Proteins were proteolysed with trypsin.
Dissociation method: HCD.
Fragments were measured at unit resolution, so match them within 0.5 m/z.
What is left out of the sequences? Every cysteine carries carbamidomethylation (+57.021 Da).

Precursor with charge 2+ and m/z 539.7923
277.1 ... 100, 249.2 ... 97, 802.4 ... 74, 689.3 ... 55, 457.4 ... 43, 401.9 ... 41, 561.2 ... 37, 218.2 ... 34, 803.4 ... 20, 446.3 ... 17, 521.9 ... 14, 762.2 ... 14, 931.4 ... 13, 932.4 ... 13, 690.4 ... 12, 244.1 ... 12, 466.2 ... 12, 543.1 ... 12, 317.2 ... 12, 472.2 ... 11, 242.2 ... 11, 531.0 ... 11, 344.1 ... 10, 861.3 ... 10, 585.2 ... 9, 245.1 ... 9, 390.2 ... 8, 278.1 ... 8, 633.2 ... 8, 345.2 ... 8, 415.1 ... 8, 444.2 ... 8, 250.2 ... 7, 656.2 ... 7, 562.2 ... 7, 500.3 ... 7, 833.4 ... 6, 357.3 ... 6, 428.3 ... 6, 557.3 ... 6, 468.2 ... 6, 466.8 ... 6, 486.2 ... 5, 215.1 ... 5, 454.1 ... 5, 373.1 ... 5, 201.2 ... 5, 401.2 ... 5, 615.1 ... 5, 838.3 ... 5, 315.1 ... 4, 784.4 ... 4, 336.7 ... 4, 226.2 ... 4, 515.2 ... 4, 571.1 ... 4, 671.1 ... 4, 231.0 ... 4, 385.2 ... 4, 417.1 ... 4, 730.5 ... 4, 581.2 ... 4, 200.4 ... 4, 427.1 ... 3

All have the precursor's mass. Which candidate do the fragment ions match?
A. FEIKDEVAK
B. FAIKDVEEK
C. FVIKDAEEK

FEIKDEVAK, labeled A.

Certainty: 99%
Fragment ions:
218.2: y2
317.2: y3
446.3: y4
561.2: y5
689.3: y6
802.4: y7
401.9: y7 2+
931.4: y8
466.2: y8 2+
277.1: b2
390.2: b3
633.2: b5
762.2: b6
861.3: b7
428.3: y4-H2O
543.1: y5-H2O
784.4: y7-H2O
500.3: b4-H2O
249.2: a2
833.4: a7
531.0: parent-H2O 2+
562.2: y5 13C
690.4: y6 13C
803.4: y7 13C